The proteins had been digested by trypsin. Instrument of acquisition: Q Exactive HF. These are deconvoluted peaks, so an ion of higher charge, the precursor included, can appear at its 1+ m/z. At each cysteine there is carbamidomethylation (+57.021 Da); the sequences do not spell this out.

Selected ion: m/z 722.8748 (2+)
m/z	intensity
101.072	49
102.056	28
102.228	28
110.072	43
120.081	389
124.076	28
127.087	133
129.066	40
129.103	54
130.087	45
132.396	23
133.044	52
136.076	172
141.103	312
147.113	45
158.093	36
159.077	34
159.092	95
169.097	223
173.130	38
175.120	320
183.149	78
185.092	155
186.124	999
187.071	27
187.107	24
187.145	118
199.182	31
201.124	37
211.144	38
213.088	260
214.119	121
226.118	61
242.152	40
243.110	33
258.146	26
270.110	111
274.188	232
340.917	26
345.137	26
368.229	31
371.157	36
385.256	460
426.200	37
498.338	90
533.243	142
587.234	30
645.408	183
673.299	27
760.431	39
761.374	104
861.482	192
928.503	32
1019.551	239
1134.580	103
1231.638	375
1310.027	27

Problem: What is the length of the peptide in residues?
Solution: The peptide has 13 residues.

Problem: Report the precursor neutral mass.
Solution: Using (m/z − 1.00728) × 2, the mass is 1443.735 Da.

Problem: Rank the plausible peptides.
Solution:
* NVPDGTTDFIPLR 0.99

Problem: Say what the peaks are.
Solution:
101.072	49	?
102.056	28	?
102.228	28	?
110.072	43	?
120.081	389	imm F
124.076	28	?
127.087	133	?
129.066	40	?
129.103	54	?
130.087	45	?
132.396	23	?
133.044	52	?
136.076	172	?
141.103	312	?
147.113	45	?
158.093	36	y1-NH3
159.077	34	int(GT)
159.092	95	?
169.097	223	?
173.130	38	?
175.120	320	y1
183.149	78	int(IP-CO)
185.092	155	int(PD-CO)
186.124	999	a2
187.071	27	?
187.107	24	?
187.145	118	?
199.182	31	?
201.124	37	?
211.144	38	int(IP)
213.088	260	int(PD)
214.119	121	b2
226.118	61	?
242.152	40	?
243.110	33	?
258.146	26	?
270.110	111	int(PDG)
274.188	232	?
340.917	26	?
345.137	26	?
368.229	31	y3-NH3
371.157	36	int(PDGT)
385.256	460	y3
426.200	37	b4
498.338	90	y4
533.243	142	?
587.234	30	int(PDGTTD)
645.408	183	y5
673.299	27	?
760.431	39	y6
761.374	104	?
861.482	192	y7
928.503	32	?
1019.551	239	y9
1134.580	103	y10
1231.638	375	y11
1310.027	27	?